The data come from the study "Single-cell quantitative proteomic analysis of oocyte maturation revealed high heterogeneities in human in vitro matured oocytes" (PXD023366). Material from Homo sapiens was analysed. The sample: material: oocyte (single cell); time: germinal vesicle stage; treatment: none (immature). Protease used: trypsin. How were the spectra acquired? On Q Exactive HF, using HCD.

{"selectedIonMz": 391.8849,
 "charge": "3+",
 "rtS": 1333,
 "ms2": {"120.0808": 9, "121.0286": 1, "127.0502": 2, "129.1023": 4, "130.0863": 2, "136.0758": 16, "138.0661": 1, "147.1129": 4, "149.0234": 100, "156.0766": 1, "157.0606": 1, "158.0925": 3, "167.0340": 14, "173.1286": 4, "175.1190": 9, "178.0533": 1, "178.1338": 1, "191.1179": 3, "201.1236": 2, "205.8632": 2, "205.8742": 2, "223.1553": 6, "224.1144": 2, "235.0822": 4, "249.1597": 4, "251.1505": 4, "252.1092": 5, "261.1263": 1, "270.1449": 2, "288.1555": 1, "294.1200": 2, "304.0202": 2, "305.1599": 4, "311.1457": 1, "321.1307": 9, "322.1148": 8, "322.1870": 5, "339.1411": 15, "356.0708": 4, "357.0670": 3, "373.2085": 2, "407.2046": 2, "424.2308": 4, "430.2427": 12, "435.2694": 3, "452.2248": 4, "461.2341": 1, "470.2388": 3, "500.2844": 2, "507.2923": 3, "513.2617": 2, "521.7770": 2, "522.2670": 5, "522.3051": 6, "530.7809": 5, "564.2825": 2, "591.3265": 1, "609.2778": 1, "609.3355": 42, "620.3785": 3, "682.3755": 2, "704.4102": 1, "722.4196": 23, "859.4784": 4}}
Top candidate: LSNHISSLFR
Assignment confidence: high, 99%
Other candidates: -
Mods: none; Calculated monoisotopic mass: 1172.6302 Da; Explained intensity: 44%; Backbone bonds with an ion: 9 of 9; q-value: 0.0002; Species: Homo sapiens; Precursor neutral mass: 1172.633 Da; Residues whose order the peaks leave open: none
Annotated peaks: 175.12 [y1] | 322.19 [y2] | 435.27 [y3] | 522.31 [y4] | 609.34 [y5] | 722.42 [y6] | 859.48 [y7] | 430.24 [y7^2] | 530.78 [y9^2] | 201.12 [b2] | 452.22 [b4] | 158.09 [y1-17] | 305.16 [y2-17] | 591.33 [y5-18] | 704.41 [y6-18] | 521.78 [y9-18^2] | 522.27 [y9-17^2] | 173.13 [a2] | 424.23 [a4] | 270.14 [internal ISS-18] | 288.16 [internal ISS] | 321.13 [internal SNH-18] | 339.14 [internal SNH] | 120.08 [imm F]